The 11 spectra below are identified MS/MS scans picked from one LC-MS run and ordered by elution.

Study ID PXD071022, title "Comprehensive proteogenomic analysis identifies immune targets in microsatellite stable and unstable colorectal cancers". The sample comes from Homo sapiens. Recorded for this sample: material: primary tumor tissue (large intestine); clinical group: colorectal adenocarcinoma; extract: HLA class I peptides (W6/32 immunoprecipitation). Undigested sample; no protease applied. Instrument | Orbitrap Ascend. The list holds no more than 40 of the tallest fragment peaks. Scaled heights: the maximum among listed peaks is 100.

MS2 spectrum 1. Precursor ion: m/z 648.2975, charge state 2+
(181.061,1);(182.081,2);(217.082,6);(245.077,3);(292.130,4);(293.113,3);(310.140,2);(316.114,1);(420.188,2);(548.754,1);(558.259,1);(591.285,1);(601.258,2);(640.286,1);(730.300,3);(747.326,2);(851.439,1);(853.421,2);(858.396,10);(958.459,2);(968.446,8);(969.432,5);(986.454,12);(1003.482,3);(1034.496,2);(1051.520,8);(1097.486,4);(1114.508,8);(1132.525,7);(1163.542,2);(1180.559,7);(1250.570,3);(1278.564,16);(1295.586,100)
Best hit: DEAEREKQQY
P(correct): 0.99
Competing matches: none close
Species: Homo sapiens
Matched peaks: 182.08 -> y1 +Y, 310.14 -> y2 +Q, 851.44 -> y6, 1051.52 -> y8 +AE, 1180.56 -> y9 +E, 245.08 -> b2 +DE, 316.11 -> b3 +A, 601.26 -> b5 +ER, 730.30 -> b6 +E, 858.40 -> b7 +K, 986.45 -> b8 +Q, 1114.51 -> b9 +Q, 293.11 -> y2-NH3, 420.19 -> y3-H2O, 1034.50 -> y8-NH3, 1163.54 -> y9-NH3, 292.13 -> b5-H2O++, 968.45 -> b8-H2O, 969.43 -> b8-NH3, 1097.49 -> b9-NH3, 548.75 -> b9-H2O++, 217.08 -> a2, 958.46 -> a8, 1295.59 -> precursor

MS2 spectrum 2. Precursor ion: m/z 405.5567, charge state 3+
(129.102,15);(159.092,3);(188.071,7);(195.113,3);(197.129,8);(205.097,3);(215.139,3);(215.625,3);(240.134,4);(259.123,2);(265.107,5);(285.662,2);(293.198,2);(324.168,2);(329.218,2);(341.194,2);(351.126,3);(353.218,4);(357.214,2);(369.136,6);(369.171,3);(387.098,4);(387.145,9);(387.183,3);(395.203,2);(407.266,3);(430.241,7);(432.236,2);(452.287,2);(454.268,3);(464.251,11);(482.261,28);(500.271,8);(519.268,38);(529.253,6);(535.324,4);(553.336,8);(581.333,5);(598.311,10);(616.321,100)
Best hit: EIKEVPSRAW
P(correct): 0.99
Competing matches: none close
Species: Homo sapiens
Matched peaks: 205.10 -> y1 +W, 432.24 -> y3 +RA, 519.27 -> y4 +S, 616.32 -> y5 +P, 500.27 -> b4, 598.31 -> y5-H2O, 353.22 -> b3-H2O, 482.26 -> b4-H2O, 581.33 -> b5-H2O, 215.14 -> a2, 197.13 -> VP internal, 341.19 -> PSR internal, 357.21 -> KEV internal, 454.27 -> KEVP internal, 159.09 -> W immonium

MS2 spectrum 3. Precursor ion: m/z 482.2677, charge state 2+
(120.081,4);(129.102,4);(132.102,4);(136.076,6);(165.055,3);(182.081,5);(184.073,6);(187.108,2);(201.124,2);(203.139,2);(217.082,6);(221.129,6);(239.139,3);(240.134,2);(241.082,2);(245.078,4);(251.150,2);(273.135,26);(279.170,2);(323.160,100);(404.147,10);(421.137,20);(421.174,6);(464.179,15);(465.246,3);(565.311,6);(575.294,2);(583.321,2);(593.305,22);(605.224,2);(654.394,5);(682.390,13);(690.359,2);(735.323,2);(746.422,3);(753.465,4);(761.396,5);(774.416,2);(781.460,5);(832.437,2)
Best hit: HLDVQPAAL
P(correct): 0.90
Competing matches: none close
Species: Homo sapiens
Matched peaks: 132.10 -> y1 +L, 203.14 -> y2 +A, 251.15 -> b2 +HL, 465.25 -> b4 +DV, 593.31 -> b5 +Q, 690.36 -> b6 +P, 761.40 -> b7 +A, 832.44 -> b8 +A, 575.29 -> b5-H2O, 565.31 -> a5

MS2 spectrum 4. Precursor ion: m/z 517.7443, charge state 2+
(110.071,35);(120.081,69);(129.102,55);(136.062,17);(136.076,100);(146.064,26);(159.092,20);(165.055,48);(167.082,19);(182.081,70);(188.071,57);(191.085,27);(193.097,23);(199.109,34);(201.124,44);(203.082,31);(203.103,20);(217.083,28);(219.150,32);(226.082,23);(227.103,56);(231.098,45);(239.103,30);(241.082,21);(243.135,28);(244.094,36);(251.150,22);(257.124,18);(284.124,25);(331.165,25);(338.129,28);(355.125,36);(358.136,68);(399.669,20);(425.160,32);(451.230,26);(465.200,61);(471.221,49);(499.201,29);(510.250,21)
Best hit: NENIVPEGY
P(correct): 0.99
Competing matches: none close
Species: Homo sapiens
Matched peaks: 182.08 -> y1 +Y, 239.10 -> y2 +G, 465.20 -> y4 +PE, 244.09 -> b2 +NE, 358.14 -> b3 +N, 471.22 -> b4 +I, 226.08 -> b2-H2O, 284.12 -> PEG internal, 136.08 -> Y immonium

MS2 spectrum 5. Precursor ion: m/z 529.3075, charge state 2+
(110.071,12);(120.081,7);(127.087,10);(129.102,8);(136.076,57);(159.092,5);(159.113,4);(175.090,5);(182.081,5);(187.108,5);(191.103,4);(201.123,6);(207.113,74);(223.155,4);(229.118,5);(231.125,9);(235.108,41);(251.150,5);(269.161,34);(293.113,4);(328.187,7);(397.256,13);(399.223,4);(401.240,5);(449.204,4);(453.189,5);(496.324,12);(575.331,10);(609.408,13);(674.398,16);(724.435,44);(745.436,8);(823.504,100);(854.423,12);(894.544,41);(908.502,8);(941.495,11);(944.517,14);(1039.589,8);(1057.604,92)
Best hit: YAVDLVKHI
P(correct): 0.99
Competing matches: none close
Species: Homo sapiens
Matched peaks: 269.16 -> y2 +HI, 397.26 -> y3 +K, 496.32 -> y4 +V, 609.41 -> y5 +L, 724.44 -> y6 +D, 823.50 -> y7 +V, 894.54 -> y8 +A, 235.11 -> b2 +YA, 449.20 -> b4 +VD, 251.15 -> y2-H2O, 908.50 -> b8-H2O, 207.11 -> a2, 1057.60 -> precursor, 201.12 -> DL-CO internal, 229.12 -> DL internal, 328.19 -> VDL internal, 399.22 -> AVDL internal, 110.07 -> H immonium, 136.08 -> Y immonium

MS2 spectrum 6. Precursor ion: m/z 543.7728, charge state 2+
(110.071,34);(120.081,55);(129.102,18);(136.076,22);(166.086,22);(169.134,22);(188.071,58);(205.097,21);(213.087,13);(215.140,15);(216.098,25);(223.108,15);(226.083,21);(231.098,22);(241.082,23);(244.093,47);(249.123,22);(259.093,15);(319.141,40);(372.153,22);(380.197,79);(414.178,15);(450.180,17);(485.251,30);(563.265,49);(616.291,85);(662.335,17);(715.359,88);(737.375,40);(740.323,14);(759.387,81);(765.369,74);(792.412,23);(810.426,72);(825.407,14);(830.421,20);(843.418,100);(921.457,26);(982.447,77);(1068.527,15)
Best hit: FEHTIHVGF
P(correct): 0.99
Competing matches: none close
Matched peaks: 166.09 -> y1 +F, 223.11 -> y2 +G, 810.43 -> y7, 414.18 -> b3 +FEH, 765.37 -> b6 +TIH, 921.46 -> b8 +VG, 205.10 -> y2-H2O, 792.41 -> y7-H2O, 249.12 -> a2, 737.38 -> a6, 110.07 -> H immonium, 120.08 -> F immonium
Probably co-isolated: EEAPVLMHY (2+), giving 259.09 -> b2, 319.14 -> y2, 450.18 -> y3, 563.27 -> y4, 662.34 -> y5, 759.39 -> y6, 830.42 -> y7

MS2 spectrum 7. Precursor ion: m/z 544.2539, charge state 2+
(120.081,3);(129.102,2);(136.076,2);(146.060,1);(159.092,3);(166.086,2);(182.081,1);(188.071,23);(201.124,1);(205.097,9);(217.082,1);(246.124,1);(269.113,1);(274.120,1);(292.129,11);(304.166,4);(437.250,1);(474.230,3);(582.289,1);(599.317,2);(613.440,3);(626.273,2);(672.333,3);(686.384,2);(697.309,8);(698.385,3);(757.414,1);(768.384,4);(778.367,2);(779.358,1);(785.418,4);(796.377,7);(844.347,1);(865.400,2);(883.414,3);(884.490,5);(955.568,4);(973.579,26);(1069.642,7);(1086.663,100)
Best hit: HTIGCNAVSW
P(correct): 0.90
Competing matches: none close
Species: Homo sapiens
Matched peaks: 205.10 -> y1 +W, 292.13 -> y2 +S, 626.27 -> b6, 697.31 -> b7 +A, 796.38 -> b8 +V, 883.41 -> b9 +S, 274.12 -> y2-H2O, 778.37 -> b8-H2O, 779.36 -> b8-NH3, 865.40 -> b9-H2O, 768.38 -> a8, 159.09 -> W immonium

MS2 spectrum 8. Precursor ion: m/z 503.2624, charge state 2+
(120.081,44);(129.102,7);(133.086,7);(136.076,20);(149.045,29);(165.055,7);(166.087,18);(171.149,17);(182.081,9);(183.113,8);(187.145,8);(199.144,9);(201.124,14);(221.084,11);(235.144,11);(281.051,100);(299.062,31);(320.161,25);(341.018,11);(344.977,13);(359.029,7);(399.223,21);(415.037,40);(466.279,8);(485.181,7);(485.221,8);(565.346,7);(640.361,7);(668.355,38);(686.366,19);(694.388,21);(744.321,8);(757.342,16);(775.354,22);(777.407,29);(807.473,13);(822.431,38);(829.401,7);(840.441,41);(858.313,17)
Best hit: EVVRVCPGF
P(correct): 0.90
Competing matches: none close
Species: Homo sapiens
Matched peaks: 166.09 -> y1 +F, 320.16 -> y3 +PG, 777.41 -> y7, 686.37 -> b6, 840.44 -> b8 +PG, 466.28 -> b4-H2O, 565.35 -> b5-H2O, 668.36 -> b6-H2O, 822.43 -> b8-H2O, 201.12 -> a2, 120.08 -> F immonium

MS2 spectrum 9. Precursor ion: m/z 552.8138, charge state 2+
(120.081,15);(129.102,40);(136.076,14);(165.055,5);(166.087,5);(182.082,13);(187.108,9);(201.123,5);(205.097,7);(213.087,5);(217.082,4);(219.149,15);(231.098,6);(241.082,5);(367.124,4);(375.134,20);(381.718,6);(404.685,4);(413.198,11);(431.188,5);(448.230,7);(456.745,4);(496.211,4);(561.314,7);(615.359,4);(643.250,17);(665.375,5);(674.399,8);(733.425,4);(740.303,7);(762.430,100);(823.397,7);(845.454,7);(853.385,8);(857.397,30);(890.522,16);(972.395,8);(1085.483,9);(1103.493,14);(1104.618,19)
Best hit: DVKPFVPRF
P(correct): 0.99
Competing matches: none close
Species: Homo sapiens
Matched peaks: 166.09 -> y1 +F, 665.38 -> y5, 762.43 -> y6 +P, 381.72 -> y6++, 890.52 -> y7 +K, 187.11 -> a2, 1104.62 -> precursor, 120.08 -> F immonium

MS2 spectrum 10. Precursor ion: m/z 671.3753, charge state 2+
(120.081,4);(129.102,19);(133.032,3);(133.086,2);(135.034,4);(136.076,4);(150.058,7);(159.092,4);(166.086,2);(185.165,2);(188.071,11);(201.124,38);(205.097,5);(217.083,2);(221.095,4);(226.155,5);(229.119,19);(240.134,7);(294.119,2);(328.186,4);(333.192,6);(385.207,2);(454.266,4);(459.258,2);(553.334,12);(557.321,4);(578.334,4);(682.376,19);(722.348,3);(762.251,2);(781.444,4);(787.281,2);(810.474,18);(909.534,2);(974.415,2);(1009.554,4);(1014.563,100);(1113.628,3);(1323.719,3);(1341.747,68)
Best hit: DLVPKEVVEKW
P(correct): 0.99
Competing matches: none close
Species: Homo sapiens
Matched peaks: 205.10 -> y1 +W, 333.19 -> y2 +K, 459.26 -> y7++, 1014.56 -> y8 +P, 1113.63 -> y9 +V, 557.32 -> y9++, 229.12 -> b2 +DL, 328.19 -> b3 +V, 553.33 -> b5 +PK, 682.38 -> b6 +E, 781.44 -> b7 +V, 1009.55 -> b9 +VE, 201.12 -> a2, 1341.75 -> precursor, 226.16 -> PK internal, 454.27 -> VPKE internal, 159.09 -> W immonium

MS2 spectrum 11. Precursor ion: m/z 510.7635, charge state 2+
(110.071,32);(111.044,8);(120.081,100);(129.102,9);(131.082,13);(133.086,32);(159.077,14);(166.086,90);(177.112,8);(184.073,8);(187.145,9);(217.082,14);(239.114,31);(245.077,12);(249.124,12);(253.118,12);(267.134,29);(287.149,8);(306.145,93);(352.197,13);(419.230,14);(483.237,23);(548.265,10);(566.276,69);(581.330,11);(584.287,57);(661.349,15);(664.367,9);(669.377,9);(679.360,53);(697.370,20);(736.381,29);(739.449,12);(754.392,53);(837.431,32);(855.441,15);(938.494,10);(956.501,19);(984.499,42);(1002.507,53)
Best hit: HTIMTIGTF
P(correct): 0.99
Competing matches: none close
Matched peaks: 166.09 -> y1 +F, 267.13 -> y2 +T, 239.11 -> b2 +HT, 352.20 -> b3 +I, 483.24 -> b4 +M, 584.29 -> b5 +T, 697.37 -> b6 +I, 754.39 -> b7 +G, 855.44 -> b8 +T, 249.12 -> y2-H2O, 306.15 -> y3-H2O, 419.23 -> y4-H2O, 566.28 -> b5-H2O, 679.36 -> b6-H2O, 736.38 -> b7-H2O, 837.43 -> b8-H2O, 669.38 -> a6, 131.08 -> GT-CO internal, 159.08 -> GT internal, 110.07 -> H immonium, 120.08 -> F immonium